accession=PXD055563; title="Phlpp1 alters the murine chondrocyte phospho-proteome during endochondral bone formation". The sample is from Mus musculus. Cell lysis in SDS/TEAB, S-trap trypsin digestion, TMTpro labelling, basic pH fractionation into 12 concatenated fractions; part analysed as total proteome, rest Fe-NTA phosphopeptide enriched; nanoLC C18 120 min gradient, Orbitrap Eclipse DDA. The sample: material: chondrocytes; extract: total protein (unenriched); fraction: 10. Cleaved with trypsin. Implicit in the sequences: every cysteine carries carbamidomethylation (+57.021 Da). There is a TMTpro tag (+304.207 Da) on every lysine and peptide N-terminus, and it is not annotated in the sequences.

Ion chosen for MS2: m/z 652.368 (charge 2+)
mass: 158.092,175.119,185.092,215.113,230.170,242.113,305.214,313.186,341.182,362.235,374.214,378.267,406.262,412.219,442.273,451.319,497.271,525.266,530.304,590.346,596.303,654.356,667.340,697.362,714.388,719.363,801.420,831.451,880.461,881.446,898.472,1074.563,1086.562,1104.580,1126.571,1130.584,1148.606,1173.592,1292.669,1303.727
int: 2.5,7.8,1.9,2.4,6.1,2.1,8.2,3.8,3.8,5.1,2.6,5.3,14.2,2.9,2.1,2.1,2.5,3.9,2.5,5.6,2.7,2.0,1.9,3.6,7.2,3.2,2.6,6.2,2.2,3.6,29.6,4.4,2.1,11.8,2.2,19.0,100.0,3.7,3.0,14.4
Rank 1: TPSPSGVAAGR
Posterior probability: 99%
Lower-ranked matches: nothing close
Mods: only the fixed ones | Matched intensity: 43% | Cleavages seen: 7 of 10 | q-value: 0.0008 | Residues whose order the peaks leave open: P4-S5, A8-G10
Labelled peaks: 175.119 y1 +R, 374.214 y4 +AAG, 530.304 y6 +GV, 714.388 y8 +PS, 801.420 y9 +S, 898.472 y10 +P, 406.262 b1 +T, 590.346 b3 +PS, 831.451 b6 +PSG, 158.092 y1-NH3, 215.113 y2-NH3, 697.362 y8-NH3, 880.461 y10-H2O, 881.446 y10-NH3, 378.267 a1, 1303.727 precursor, 242.113 int. PSG, 341.182 int. PSGV, 412.219 int. PSGVA, 525.266 int. PSPSGV, 305.214 intact tag